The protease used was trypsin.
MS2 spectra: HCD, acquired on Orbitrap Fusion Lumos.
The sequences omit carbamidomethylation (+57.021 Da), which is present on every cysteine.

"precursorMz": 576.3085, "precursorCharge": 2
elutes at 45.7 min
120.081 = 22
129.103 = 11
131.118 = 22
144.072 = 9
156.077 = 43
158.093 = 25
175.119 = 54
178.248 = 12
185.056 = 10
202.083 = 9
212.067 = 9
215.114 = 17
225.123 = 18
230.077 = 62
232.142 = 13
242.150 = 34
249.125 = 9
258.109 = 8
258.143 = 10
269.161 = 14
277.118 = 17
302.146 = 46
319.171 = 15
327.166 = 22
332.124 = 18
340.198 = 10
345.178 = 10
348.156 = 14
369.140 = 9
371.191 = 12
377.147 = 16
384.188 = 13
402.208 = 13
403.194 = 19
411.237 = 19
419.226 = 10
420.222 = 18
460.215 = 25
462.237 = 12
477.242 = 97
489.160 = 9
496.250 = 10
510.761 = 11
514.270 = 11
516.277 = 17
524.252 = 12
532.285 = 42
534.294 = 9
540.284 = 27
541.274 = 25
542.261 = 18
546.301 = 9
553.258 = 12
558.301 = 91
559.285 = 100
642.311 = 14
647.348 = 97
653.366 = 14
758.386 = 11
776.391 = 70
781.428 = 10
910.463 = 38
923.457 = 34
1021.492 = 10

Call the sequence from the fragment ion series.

Neutral mass 1150.602 Da (precursor m/z 576.3085, 2+).

Take water plus a proton (19.018) as the start and read the y series from the C-terminus:
y1 156.077: +137.059 = H
y2 269.161: +113.084 = L/I
y3 340.198: +71.037 = A
y4 411.237: +71.039 = A
y5 540.284: +129.047 = E
y6 653.366: +113.082 = L/I
y7 781.428: +128.062 = Q
y8 910.463: +129.035 = E
The gap from the last y ion to the whole peptide (MH+) is 241.15, which corresponds to a gap that may be L/I + Q (this step gives no order)

We read the b series from the N-terminus, starting from a proton (1.007):
b2 242.150: +241.143 = a gap that may be L/I + Q (this step gives no order)
b3 371.191: +129.041 = E

That gives <gap 241.143>EQLEAALH; these steps do not settle the rest. Leu and Ile weigh the same, so both are written L.

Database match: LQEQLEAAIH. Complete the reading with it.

LQ accounts for the 241.143 gap (calc. 241.143).
Peptide mass: 1150.598 Da (calculated).

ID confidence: high
Fragment ions: y(1) at 156.077, b(2)-17 at 225.123, b(2) at 242.150, y(2) at 269.161, y(3) at 340.198, b(3) at 371.191, y(4) at 411.237, y(9)-18(2+) at 510.761, y(5) at 540.284, y(6) at 653.366, y(7) at 781.428, y(8) at 910.463, y(9)-17 at 1021.492